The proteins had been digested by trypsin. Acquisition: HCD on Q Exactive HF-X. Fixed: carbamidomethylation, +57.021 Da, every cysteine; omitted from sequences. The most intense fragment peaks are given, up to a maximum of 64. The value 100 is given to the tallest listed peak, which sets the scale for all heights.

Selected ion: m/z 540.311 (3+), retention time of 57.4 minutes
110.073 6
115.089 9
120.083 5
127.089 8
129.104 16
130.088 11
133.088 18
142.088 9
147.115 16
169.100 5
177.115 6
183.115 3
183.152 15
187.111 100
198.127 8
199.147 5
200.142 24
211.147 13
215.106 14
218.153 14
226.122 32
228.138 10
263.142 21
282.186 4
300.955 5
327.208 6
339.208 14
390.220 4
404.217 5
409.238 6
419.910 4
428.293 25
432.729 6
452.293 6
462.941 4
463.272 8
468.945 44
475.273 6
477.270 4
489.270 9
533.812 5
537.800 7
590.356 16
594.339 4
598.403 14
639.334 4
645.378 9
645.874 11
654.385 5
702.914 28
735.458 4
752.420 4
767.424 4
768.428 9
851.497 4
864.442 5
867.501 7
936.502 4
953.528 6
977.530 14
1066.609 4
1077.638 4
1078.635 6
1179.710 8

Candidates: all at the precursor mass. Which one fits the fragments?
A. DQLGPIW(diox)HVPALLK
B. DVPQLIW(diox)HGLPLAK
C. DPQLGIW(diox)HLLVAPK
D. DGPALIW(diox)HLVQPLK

The answer is B. Matches among the b and y ions: 1 for A, 14 for B, 1 for C and 1 for D.

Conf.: 90%
Peak identities:
mz,ion
187.111,a(2)
468.945,y(12) 3+
226.122,internal-PQ
702.914,y(12) 2+
428.293,y(4)
200.142,y(2)-H2O
147.115,y(1)
590.356,y(10) 2+
129.104,y(1)-H2O
183.152,internal-LP-CO
215.106,b(2)
218.153,y(2)
339.208,internal-PQL
598.403,y(6)
211.147,internal-LP
130.088,y(1)-NH3
645.874,y(11)-NH3 2+
1179.710,y(10)
198.127,internal-PQ-CO
110.073,imm H
953.528,y(8)
452.293,internal-PQLI
654.385,y(11) 2+
533.812,y(9) 2+
735.458,y(7)
1066.609,y(9)
282.186,internal-PLA
936.502,y(8)-NH3
477.270,y(8) 2+